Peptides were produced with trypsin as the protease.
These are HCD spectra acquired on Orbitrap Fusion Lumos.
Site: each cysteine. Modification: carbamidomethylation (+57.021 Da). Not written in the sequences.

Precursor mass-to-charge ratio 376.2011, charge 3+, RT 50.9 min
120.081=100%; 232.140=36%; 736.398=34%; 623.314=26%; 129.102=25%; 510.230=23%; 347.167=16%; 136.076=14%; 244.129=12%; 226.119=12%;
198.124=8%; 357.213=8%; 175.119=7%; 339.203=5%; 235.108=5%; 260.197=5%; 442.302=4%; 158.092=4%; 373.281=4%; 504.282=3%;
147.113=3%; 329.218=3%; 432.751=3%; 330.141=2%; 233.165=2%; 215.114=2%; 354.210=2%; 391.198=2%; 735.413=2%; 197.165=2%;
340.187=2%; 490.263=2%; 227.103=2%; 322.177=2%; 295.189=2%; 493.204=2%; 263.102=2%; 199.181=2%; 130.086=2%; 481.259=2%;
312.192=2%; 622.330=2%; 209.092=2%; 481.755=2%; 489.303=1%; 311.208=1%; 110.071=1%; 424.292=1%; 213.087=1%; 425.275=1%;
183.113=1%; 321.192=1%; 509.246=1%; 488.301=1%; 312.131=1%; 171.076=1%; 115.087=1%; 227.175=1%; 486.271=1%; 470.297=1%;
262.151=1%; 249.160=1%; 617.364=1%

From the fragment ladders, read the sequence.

The precursor appears at m/z 376.2011 with charge 3+; its neutral mass is 1125.581 Da.

y series from the C-terminal end, starting value H2O + H+ (19.018):
y1 175.119: +156.101 = R
y2 232.140: +57.021 = G
y3 347.167: +115.027 = perhaps D
y4 510.230: +163.063 = Y
y5 623.314: +113.084 = L/I
y6 736.398: +113.084 = L/I
Between the last y ion and the whole peptide (MH+): 390.19 = a gap of unknown composition

b ladder, read from the N-terminal end, beginning with a proton (1.007):
b2 263.102: +262.095 = a gap that could be D + F, or M + M
b3 391.198: +128.096 = K
b4 504.282: +113.084 = L/I
b5 617.364: +113.082 = L/I

The steps fix [262.095]KLLY[115.027]GR, where a mass stands for residues that they leave open. I and L are not distinguished.

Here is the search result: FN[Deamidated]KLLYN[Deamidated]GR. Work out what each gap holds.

The gap of 262.095 is FN[Deamidated], calculated 262.095.
The gap of 115.027 is N[Deamidated], calculated 115.027.
Total: 1125.582 Da calculated, 1125.581 Da from the precursor.

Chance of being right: 0.99
Fragment matches: 175.119 (y1 +R) | 232.140 (y2 +G) | 347.167 (y3 +N[Deamidated]) | 510.230 (y4 +Y) | 623.314 (y5 +L) | 736.398 (y6 +L) | 432.751 (y7(2+) +K) | 490.263 (y8(2+) +N[Deamidated]) | 263.102 (b2 +FN[Deamidated]) | 391.198 (b3 +K) | 504.282 (b4 +L) | 617.364 (b5 +L) | 158.092 (y1-17) | 215.114 (y2-17) | 330.141 (y3-17) | 493.204 (y4-17) | 481.755 (y8-17(2+)) | 486.271 (b4-18) | 244.129 (b4-17(2+)) | 235.108 (a2) | 199.181 (internal-LL-28) | 227.175 (internal-LL) | 357.213 (internal-N[Deamidated]KL) | 470.297 (internal-N[Deamidated]KLL) | 120.081 (imm F) | 136.076 (imm Y)